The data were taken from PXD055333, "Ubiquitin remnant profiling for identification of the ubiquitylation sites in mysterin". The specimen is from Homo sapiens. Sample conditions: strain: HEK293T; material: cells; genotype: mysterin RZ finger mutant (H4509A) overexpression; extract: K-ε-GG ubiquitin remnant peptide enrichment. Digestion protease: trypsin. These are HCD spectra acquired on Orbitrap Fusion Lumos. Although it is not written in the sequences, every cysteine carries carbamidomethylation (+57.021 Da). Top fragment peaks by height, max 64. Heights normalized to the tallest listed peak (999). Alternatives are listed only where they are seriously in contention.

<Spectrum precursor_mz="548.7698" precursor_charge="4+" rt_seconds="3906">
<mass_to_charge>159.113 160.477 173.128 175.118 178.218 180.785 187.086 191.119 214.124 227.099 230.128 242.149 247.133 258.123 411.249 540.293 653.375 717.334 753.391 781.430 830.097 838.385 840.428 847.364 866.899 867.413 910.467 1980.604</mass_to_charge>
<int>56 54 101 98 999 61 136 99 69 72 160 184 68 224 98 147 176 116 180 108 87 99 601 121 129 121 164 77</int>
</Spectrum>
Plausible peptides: {"LQAFGK[+114.0429]ECSFEQLEHVR": "99%"}
PTMs: a diglycine remnant of ubiquitin on K6 | Matched intensity: 29% | Protein match: Coiled-coil domain-containing protein 28B (CCDC28B, Q9BUN5) | Residues: 107-123 | Organism: Homo sapiens | Precursor neutral mass: 2191.050 Da | Stretches of unproven order: L1-Q2, A3-F4, E7-F10, H15-V16
Fragment ions:
242.149	b2
653.375	y5
910.467	y7
540.293	y4
866.899	y13^2
717.334	y11^2
781.430	y6
838.385	y12^2
175.118	y1
411.249	y3